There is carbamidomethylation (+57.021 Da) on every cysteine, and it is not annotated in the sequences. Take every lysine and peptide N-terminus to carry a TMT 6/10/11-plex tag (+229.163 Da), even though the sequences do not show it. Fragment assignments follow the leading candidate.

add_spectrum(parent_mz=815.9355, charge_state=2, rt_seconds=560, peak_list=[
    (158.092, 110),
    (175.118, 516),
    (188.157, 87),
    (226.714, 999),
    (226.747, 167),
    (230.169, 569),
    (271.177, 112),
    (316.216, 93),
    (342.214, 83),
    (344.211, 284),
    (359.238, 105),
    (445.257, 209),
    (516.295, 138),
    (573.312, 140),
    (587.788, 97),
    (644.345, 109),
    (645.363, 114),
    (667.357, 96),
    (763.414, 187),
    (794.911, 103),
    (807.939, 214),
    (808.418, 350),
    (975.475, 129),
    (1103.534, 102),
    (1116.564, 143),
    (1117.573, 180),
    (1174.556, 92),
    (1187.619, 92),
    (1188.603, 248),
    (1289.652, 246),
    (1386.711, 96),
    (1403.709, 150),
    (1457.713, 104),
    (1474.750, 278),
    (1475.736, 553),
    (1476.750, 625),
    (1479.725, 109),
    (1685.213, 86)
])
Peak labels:
175.118,y1
359.238,y3
344.211,b1
445.257,b2
516.295,b3
573.312,b4
644.345,b5
158.092,y1-NH3
271.177,y2-NH3
342.214,y3-NH3
316.216,a1
230.169,whole tag
Sequence: NTAGASNEQAVALR
Est. probability: 0.99
Lower-ranked matches: none
Chemical formula: C64[13C]4H116N21[15N]O24; Precursor error: -4.5 ppm; Intensity explained: 30%; Cleavages seen: 7 of 13; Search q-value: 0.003; Neutral mass: 1629.856 Da; Order not fixed by the main ion series: S6-V11, A12-L13

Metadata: Sample species: Arabidopsis thaliana. Conditions of this sample: material: whole seedlings. Protein digestion was performed with trypsin. MS instrument: Q Exactive | fragmentation: HCD.